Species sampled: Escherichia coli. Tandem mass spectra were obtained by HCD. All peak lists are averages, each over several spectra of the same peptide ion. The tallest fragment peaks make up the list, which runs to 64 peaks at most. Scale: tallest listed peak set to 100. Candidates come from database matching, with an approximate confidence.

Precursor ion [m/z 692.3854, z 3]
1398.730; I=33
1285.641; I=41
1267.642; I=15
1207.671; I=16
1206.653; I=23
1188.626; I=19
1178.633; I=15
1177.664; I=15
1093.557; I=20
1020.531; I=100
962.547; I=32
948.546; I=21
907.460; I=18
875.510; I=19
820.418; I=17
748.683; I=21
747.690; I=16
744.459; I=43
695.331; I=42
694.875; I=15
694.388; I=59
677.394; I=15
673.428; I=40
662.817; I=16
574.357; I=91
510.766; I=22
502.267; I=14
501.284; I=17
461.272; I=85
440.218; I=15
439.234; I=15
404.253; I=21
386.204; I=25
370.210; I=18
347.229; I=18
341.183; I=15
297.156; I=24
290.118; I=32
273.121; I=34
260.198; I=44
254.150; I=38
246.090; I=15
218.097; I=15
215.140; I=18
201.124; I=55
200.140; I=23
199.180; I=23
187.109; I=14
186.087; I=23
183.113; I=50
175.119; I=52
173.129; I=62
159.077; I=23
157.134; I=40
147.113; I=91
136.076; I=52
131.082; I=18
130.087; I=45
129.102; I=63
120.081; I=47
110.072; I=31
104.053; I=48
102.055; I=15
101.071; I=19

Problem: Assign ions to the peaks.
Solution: {"147.113": "y1", "260.198": "y2", "347.229": "y3", "404.253": "y4", "461.272": "y5", "574.357": "y6", "673.428": "y7", "744.459": "y8", "201.124": "b2", "386.204": "b4", "129.102": "y1-H2O", "130.087": "y1-NH3", "183.113": "b2-H2O", "254.150": "b3-H2O", "173.129": "a2", "273.121": "SAN internal", "370.210": "ANLA internal", "104.053": "M immonium"}

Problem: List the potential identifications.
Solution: {"LSANLALLSDVSM(+15.99)AVLGGSLK": 0.98}